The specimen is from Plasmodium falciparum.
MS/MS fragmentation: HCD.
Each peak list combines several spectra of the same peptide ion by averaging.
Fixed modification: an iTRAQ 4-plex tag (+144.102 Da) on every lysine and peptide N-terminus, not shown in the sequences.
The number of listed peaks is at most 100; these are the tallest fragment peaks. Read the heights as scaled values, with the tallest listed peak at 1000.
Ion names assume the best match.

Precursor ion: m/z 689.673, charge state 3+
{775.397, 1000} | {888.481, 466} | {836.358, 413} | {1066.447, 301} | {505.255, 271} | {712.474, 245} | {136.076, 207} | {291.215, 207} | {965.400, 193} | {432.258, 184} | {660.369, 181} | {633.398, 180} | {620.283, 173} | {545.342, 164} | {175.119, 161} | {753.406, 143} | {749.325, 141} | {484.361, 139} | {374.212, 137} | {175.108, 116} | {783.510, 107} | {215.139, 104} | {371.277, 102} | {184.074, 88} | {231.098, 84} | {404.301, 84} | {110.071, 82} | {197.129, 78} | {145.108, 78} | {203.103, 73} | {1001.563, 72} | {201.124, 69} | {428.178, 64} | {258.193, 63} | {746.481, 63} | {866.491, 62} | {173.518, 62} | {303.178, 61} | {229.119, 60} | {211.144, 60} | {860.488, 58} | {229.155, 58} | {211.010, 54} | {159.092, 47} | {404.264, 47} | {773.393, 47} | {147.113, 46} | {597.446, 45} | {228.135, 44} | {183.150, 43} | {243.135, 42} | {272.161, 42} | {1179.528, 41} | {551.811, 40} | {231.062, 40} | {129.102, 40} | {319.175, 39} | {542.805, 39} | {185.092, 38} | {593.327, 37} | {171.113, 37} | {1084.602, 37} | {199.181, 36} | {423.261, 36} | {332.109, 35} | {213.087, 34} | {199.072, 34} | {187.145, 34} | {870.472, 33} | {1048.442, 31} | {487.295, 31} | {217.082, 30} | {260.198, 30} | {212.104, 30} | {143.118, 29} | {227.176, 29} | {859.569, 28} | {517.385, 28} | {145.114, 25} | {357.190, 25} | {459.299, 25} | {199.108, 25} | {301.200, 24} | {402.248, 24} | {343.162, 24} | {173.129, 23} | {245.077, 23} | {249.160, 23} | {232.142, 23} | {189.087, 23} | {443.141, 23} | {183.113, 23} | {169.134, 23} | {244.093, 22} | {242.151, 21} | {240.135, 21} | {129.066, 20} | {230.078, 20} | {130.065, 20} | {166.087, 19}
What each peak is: 145.108 = whole tag; 173.129 = int SL-CO; 175.119 = y1; 183.113 = int SL-H2O; 187.145 = int LT-CO; 189.087 = int ES-CO; 197.129 = int LT-H2O; 199.072 = int ES-H2O; 199.181 = int LL-CO; 201.124 = int SL; 203.103 = int TE-CO; 213.087 = int TE-H2O; 215.139 = int LT; 217.082 = int ES; 227.176 = int LL; 229.119 = int LD; 231.062 = int DD; 231.098 = int TE; 232.142 = b1; 245.077 = int ED; 303.178 = y2; 319.175 = b2; 332.109 = int SED; 357.190 = y3-NH3; 374.212 = y3; 404.264 = a3; 432.258 = b3; 505.255 = y4; 545.342 = b4; 620.283 = y5; 660.369 = b5; 749.325 = y6; 775.397 = b6; 836.358 = y7; 860.488 = a7; 870.472 = b7-H2O; 888.481 = b7; 965.400 = y8; 1001.563 = b8; 1048.442 = y9-H2O; 1066.447 = y9; 1084.602 = b9-H2O; 1179.528 = y10
Plausible peptides:
- SSLLDDLLTESEDMAQR (confidence 0.99)
Mods: only the fixed ones; Elemental formula: C82[13C]3H143N22[15N]O34S; Matched intensity: 61%